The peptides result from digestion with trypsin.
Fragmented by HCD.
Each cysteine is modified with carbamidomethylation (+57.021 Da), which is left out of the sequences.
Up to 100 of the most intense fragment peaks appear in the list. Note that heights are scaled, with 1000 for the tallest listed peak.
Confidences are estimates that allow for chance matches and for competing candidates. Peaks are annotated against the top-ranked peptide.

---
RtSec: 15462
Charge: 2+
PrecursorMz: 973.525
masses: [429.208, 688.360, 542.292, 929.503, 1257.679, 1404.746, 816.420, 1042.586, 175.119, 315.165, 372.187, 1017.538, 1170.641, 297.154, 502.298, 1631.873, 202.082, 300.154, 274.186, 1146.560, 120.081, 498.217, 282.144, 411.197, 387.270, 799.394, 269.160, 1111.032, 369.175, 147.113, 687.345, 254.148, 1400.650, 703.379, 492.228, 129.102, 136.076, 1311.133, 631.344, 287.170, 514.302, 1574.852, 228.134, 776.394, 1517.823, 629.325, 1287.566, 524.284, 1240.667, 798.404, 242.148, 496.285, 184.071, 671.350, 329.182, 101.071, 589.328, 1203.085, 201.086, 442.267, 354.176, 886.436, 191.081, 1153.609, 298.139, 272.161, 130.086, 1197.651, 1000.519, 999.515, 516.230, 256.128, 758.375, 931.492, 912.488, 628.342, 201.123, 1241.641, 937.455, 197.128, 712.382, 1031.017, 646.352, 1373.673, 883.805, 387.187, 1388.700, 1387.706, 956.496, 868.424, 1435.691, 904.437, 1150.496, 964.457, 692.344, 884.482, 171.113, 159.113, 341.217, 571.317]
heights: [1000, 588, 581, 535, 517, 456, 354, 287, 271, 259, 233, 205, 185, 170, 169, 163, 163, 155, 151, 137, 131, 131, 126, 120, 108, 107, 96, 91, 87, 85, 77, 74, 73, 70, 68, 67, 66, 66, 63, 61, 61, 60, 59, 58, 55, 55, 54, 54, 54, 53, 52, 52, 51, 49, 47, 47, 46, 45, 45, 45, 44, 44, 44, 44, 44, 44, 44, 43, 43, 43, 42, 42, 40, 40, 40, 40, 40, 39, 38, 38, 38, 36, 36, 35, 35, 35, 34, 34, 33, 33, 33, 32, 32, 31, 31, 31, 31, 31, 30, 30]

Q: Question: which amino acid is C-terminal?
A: Arginine, symbol R.

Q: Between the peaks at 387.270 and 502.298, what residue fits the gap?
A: Spacing 115.028 -> aspartate (D), residue mass 115.027.

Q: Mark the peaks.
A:
| m/z | ion |
|---|---|
| 175.119 | y1 +R |
| 274.186 | y2 +V |
| 387.270 | y3 +I |
| 502.298 | y4 +D |
| 631.344 | y5 +E |
| 688.360 | y6 +G |
| 816.420 | y7 +Q |
| 929.503 | y8 +L |
| 1042.586 | y9 +I |
| 1170.641 | y10 +Q |
| 1257.679 | y11 +S |
| 1404.746 | y12 +F |
| 1517.823 | y13 +L |
| 1574.852 | y14 +G |
| 1631.873 | y15 +G |
| 202.082 | b2 +(+43.01)-GT |
| 315.165 | b3 +L |
| 372.187 | b4 +G |
| 429.208 | b5 +G |
| 542.292 | b6 +L |
| 776.394 | b8 +FS |
| 1017.538 | b10 +QI |
| 798.404 | y7-H2O |
| 799.394 | y7-NH3 |
| 1153.609 | y10-NH3 |
| 1387.706 | y12-NH3 |
| 184.071 | b2-H2O |
| 297.154 | b3-H2O |
| 354.176 | b4-H2O |
| 411.197 | b5-H2O |
| 524.284 | b6-H2O |
| 671.350 | b7-H2O |
| 758.375 | b8-H2O |
| 886.436 | b9-H2O |
| 999.515 | b10-H2O |
| 1240.667 | b12-H2O |
| 1241.641 | b12-NH3 |
| 287.170 | a3 |
| 171.113 | internal LG |
| 228.134 | internal LGG |
| 242.148 | internal QI |
| 254.148 | internal TLG-H2O |
| 272.161 | internal TLG |
| 329.182 | internal SQI |
| 341.217 | internal LGGL |
| 442.267 | internal SQIL |
| 101.071 | immonium Q |
| 120.081 | immonium F |
| 1000.519 | b10-H2O iso1 |
| 1388.700 | y12-NH3 iso1 |

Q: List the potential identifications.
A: (+43.01)-GTLGGLFSQILQGEDIVR
Assignment confidence: 99%

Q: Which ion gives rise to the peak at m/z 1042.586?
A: Identity of m/z 1042.586: y9 - the last 9 residues (ILQGEDIVR), charge 1+.

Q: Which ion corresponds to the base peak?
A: The peak at m/z 429.208 belongs to b5, i.e. the first 5 residues (GTLGG), charge 1+.

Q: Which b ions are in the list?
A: b2, b3, b4, b5, b6, b8 and b10.

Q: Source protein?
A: Apoptosis inhibitor 5 (API5, Q9BZZ5), residues 131 to 148.